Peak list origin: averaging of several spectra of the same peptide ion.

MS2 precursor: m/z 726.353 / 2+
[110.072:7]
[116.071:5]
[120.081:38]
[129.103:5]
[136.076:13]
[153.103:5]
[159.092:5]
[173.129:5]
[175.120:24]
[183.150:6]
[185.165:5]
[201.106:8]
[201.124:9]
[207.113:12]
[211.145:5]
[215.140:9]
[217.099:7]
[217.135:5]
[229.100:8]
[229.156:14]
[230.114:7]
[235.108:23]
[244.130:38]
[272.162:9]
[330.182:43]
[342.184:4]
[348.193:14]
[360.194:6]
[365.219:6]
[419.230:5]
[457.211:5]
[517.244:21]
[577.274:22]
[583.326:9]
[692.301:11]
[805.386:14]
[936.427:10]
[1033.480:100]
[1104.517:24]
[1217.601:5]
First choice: FSIAPMLDWTDR 99%
Modified residues: none | Calculated monoisotopic mass: 1450.6915 Da | Explained intensity: 75%
Matched peaks: 120.081 (F immonium) | 159.092 (W immonium) | 173.129 (int. SI-CO) | 175.120 (y1+) | 201.106 (int. PM-CO) | 201.124 (int. SI) | 207.113 (a2+) | 217.099 (b2-H2O+) | 229.100 (int. PM) | 235.108 (b2+) | 272.162 (int. SIA) | 330.182 (b3-H2O+) | 342.184 (int. PML) | 348.193 (b3+) | 419.230 (b4+) | 457.211 (int. PMLD) | 517.244 (y8++) | 577.274 (y4+) | 692.301 (y5+) | 805.386 (y6+) | 936.427 (y7+) | 1033.480 (y8+) | 1104.517 (y9+) | 1217.601 (y10+)

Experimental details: Derived from Escherichia coli. Fragmentation: HCD.